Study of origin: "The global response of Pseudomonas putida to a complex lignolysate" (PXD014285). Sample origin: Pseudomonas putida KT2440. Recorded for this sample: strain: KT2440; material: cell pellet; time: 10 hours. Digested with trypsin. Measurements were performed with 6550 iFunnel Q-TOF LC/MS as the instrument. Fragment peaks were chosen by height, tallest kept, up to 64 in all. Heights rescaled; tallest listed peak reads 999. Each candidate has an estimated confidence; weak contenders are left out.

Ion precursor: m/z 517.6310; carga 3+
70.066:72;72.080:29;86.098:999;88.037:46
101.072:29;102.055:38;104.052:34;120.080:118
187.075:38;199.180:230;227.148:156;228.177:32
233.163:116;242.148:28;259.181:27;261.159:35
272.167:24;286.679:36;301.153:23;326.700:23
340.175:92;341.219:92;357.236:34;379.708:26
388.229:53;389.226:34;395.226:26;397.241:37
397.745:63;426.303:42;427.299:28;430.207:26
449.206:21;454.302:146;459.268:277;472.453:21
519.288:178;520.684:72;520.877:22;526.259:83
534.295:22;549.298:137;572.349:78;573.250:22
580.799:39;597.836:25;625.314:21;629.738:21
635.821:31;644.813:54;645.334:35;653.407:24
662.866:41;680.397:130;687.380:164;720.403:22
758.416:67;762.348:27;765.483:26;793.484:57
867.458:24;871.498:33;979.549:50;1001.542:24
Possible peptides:
- LIAGVPELADIANVR, probability 0.65
- LIAGVPELADLANVR, probability 0.30
The I/L forms fit the peaks equally well.
Observed mass: 1549.871 Da
Ion assignments, assuming the first: 86.098 (L/I immonium); 459.268 (y4); 199.180 (a2); 687.380 (y6); 454.302 (b5); 549.298 (y10 2+); 680.397 (b7); 341.219 (int(IAGV)); 572.349 (y5); 70.066 (P immonium); 758.416 (y7); 793.484 (b8); 388.229 (y3); 979.549 (b10); 662.866 (y13 2+); 102.055 (E immonium); 286.679 (y5 2+); 871.498 (y8); 72.080 (V immonium); 242.148 (int(IAG)); 765.483 (a8); 379.708 (y7 2+)